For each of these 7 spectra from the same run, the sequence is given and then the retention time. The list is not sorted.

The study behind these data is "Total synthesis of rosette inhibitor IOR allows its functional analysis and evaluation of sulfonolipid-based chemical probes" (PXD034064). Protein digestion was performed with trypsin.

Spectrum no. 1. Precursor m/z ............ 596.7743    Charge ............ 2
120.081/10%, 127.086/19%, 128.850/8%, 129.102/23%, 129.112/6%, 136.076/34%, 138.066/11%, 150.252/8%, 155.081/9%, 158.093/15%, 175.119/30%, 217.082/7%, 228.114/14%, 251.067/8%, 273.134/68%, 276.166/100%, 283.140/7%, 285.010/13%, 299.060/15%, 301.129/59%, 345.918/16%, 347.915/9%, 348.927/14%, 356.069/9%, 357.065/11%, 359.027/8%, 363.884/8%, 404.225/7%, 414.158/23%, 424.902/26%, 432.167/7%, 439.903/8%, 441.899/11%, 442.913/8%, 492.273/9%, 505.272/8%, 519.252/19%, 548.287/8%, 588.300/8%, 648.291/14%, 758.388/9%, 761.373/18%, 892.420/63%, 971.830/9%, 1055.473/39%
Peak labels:
m/z 129.112: Imm-R
m/z 136.076: Imm-Y
m/z 158.093: y1-NH3
m/z 175.119: y1
m/z 217.082: DT internal
m/z 273.134: b4++
m/z 276.166: y2
m/z 301.129: b2
m/z 414.158: b3-H2O
m/z 432.167: b3
m/z 519.252: y4
m/z 648.291: y5
m/z 761.373: y6
m/z 892.420: y7
m/z 1055.473: y8
Candidates, best first:
- HYMIEQDTR - 0.99
Recorded at 25.7 min

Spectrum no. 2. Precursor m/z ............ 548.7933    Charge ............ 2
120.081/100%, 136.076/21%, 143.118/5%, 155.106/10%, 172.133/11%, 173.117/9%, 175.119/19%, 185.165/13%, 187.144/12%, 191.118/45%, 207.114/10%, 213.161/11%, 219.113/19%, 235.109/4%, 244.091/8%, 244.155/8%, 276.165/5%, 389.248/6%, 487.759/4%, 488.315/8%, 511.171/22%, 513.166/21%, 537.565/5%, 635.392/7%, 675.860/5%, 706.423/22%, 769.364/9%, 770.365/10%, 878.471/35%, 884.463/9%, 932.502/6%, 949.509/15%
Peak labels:
m/z 120.081: Imm-F
m/z 175.119: y1
m/z 185.165: VL-CO internal
m/z 191.118: a2
m/z 213.161: VL internal
m/z 219.113: b2
m/z 244.091: AGD internal
m/z 276.165: y2
m/z 389.248: y3
m/z 488.315: y4
m/z 635.392: y5
m/z 706.423: y6
m/z 878.471: y8
m/z 949.509: y9
Candidates, best first:
- FAGDAFVLTR - 0.99
Recorded at 62.4 min

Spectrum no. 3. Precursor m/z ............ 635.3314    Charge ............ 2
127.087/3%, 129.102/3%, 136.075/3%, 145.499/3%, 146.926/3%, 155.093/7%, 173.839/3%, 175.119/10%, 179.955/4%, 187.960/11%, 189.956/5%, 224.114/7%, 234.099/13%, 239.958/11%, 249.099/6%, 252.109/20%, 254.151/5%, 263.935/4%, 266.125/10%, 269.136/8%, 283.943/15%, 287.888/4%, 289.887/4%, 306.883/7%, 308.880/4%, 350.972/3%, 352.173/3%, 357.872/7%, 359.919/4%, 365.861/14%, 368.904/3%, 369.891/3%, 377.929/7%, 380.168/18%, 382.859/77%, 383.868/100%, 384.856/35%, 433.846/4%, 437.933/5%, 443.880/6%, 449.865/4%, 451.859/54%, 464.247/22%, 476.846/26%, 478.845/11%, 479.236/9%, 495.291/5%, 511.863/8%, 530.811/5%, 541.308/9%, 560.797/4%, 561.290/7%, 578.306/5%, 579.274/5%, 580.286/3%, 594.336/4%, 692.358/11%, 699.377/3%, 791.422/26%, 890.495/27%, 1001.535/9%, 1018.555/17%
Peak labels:
m/z 175.119: y1
m/z 224.114: a3
m/z 234.099: b3-H2O
m/z 252.109: b3
m/z 352.173: a4
m/z 380.168: b4
m/z 464.247: y4
m/z 479.236: b5
m/z 578.306: b6
m/z 579.274: y5
m/z 692.358: y6
m/z 791.422: y7
m/z 890.495: y8
m/z 1001.535: y9-NH3
m/z 1018.555: y9
Candidates, best first:
- GGHQVVIDTTSR - 0.99
Recorded at 22.6 min

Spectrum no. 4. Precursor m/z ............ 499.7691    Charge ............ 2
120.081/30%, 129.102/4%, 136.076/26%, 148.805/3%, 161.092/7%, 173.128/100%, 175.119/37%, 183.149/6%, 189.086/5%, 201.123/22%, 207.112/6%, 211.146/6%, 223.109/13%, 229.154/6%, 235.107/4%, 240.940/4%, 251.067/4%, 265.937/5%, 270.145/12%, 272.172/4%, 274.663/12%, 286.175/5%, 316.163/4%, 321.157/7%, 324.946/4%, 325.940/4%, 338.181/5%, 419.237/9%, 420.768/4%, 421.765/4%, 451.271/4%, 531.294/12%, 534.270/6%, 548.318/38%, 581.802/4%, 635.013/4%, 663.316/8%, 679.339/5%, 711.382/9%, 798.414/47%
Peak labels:
m/z 136.076: Imm-Y
m/z 173.128: a2
m/z 175.119: y1
m/z 183.149: PL-CO internal
m/z 201.123: b2
m/z 211.146: PL internal
m/z 270.145: b3-H2O
m/z 274.663: y4++
m/z 321.157: y2-NH3
m/z 338.181: y2
m/z 451.271: y3
m/z 531.294: y4-NH3
m/z 548.318: y4
m/z 711.382: y5
m/z 798.414: y6
Candidates, best first:
- SLSYPLYR - 0.99
Recorded at 52.5 min

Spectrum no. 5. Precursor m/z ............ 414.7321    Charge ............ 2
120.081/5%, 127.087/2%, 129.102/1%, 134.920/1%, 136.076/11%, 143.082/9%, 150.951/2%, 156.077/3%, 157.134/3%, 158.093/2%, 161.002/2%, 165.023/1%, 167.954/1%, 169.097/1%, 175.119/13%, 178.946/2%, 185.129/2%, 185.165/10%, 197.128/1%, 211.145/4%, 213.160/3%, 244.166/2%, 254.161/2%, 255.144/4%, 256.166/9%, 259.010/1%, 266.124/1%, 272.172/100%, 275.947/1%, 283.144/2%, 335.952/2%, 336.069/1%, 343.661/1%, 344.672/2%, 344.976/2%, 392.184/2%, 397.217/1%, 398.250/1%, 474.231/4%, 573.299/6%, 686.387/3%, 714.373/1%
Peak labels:
m/z 143.082: b2
m/z 157.134: AL-CO internal
m/z 158.093: y1-NH3
m/z 175.119: y1
m/z 185.129: AL internal
m/z 185.165: LV-CO internal
m/z 213.160: LV internal
m/z 254.161: y2-H2O
m/z 255.144: y2-NH3
m/z 256.166: b3
m/z 272.172: y2
m/z 474.231: y4
m/z 573.299: y5
m/z 686.387: y6
Candidates, best first:
- AALVSDPR - 0.99
Recorded at 28.1 min

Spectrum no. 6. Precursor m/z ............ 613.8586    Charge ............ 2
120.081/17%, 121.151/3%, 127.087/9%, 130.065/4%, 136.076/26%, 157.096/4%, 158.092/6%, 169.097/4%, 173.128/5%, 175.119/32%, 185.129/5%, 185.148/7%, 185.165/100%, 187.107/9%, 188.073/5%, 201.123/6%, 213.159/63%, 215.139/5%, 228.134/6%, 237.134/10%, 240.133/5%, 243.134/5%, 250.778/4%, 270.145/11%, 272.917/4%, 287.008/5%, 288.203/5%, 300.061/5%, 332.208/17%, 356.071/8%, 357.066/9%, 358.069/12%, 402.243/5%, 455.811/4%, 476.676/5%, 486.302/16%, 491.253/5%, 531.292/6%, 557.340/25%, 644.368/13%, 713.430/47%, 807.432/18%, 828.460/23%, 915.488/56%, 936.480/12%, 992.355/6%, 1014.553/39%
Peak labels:
m/z 157.096: GV internal
m/z 158.092: y1-NH3
m/z 169.097: AP internal
m/z 175.119: y1
m/z 185.165: a2
m/z 187.107: VS internal
m/z 213.159: b2
m/z 215.139: TL internal
m/z 228.134: GVA internal
m/z 270.145: APT internal
m/z 288.203: y2
m/z 486.302: y4
m/z 557.340: y5
m/z 713.430: y7
m/z 828.460: y8
m/z 915.488: y9
m/z 1014.553: y10
Candidates, best first:
- LVVSDGVAPTLR - 0.99
Recorded at 55.9 min

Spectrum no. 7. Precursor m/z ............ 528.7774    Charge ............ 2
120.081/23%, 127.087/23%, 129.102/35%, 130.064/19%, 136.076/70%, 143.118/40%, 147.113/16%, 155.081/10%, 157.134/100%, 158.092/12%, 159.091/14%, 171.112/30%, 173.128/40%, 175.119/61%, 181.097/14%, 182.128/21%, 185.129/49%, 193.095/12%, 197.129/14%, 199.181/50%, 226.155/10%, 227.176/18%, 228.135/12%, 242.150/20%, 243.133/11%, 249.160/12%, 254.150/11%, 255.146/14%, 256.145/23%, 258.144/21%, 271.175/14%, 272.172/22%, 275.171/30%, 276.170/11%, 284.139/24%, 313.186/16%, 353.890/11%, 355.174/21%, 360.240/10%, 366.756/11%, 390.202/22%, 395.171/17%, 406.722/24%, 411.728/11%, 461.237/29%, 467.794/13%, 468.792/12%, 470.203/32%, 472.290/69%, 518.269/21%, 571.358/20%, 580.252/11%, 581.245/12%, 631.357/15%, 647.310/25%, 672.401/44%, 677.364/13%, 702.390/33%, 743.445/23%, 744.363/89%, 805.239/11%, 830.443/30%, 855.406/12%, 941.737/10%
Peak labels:
m/z 129.102: y1-H2O
m/z 147.113: y1
m/z 157.134: a2
m/z 159.091: Imm-W
m/z 185.129: b2
m/z 258.144: y2-NH3
m/z 275.171: y2
m/z 313.186: b3
m/z 355.174: PWA internal
m/z 390.202: y3
m/z 461.237: y4
m/z 470.203: PWAD internal
m/z 647.310: y5
m/z 744.363: y6
m/z 855.406: y7-NH3
Candidates, best first:
- ALQPWADQK - 0.99
Recorded at 42.9 min